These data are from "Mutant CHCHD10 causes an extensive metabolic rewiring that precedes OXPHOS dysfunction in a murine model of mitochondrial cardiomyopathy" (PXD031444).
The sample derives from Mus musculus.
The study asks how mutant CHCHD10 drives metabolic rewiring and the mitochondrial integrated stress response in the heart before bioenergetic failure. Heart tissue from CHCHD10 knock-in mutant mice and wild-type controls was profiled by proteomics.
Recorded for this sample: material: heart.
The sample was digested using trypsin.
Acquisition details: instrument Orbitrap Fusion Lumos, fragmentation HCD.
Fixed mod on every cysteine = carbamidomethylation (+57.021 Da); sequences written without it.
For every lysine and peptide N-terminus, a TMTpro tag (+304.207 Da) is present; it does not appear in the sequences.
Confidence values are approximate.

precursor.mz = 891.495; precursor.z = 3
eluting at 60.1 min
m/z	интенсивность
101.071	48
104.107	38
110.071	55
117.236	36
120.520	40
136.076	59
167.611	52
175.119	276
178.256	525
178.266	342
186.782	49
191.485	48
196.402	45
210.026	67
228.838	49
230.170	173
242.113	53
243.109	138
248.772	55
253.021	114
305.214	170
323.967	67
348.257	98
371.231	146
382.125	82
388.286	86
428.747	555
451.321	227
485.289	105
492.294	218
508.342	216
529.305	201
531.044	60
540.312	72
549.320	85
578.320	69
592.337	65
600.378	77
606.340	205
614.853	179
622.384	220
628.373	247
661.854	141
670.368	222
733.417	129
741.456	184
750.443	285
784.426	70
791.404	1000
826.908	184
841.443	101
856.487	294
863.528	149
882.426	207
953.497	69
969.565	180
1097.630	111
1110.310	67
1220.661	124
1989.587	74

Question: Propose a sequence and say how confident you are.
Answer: SHVLDLQNQLDNQIQNGK
Certainty: 99%

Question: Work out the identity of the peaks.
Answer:
101.071,imm(Q)
110.071,imm(H)
243.109,int. QN
305.214,intact tag
371.231,b4^2
428.747,b5^2
451.321,y1
485.289,b6^2
508.342,y2
529.305,b2
540.312,b7-18^2
549.320,b7^2
600.378,a3
606.340,b8^2
622.384,y3
628.373,b3
661.854,b9-17^2
670.368,b9^2
733.417,y4-17
741.456,b4
750.443,y4
784.426,b11^2
841.443,b12^2
856.487,b5
863.528,y5
953.497,b14-17^2
969.565,b6
1097.630,b7
1220.661,y8

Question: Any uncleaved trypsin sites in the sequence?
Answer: The peptide contains none.

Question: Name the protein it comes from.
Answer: Interferon-induced very large GTPase 1 (Gvin1, Q80SU7), residues 1766 to 1783.

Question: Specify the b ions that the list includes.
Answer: b2, b3, b4, b5, b6, b7, b8, b9, b11 and b12.

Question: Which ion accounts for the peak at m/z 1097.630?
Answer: m/z 1097.630 is due to b7, that is, the first 7 residues (SHVLDLQ), charge 1+.